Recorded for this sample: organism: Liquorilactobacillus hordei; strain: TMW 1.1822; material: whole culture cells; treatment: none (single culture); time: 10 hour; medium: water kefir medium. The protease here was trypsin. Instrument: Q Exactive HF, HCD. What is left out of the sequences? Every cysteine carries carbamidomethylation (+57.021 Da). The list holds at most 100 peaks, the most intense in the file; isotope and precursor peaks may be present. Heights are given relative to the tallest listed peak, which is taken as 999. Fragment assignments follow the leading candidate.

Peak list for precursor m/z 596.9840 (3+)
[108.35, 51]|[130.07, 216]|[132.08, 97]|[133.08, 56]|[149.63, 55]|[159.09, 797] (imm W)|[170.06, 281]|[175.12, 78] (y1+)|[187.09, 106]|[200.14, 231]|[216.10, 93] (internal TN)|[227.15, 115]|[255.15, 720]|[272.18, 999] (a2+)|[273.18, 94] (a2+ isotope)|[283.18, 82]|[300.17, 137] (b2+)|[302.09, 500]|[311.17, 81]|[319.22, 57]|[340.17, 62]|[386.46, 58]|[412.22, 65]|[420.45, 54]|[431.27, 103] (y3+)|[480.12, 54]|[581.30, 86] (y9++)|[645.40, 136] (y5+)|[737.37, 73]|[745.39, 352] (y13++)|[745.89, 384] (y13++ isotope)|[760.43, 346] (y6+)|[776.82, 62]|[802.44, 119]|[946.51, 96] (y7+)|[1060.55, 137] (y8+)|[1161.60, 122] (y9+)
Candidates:
1. WLGGTLTNWDTIQKR [0.99]
Chemical formula: C81H125N23O23
Explained intensity: 55%
Backbone bonds with an ion: 8 of 14
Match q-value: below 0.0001
Measured neutral mass: 1787.930 Da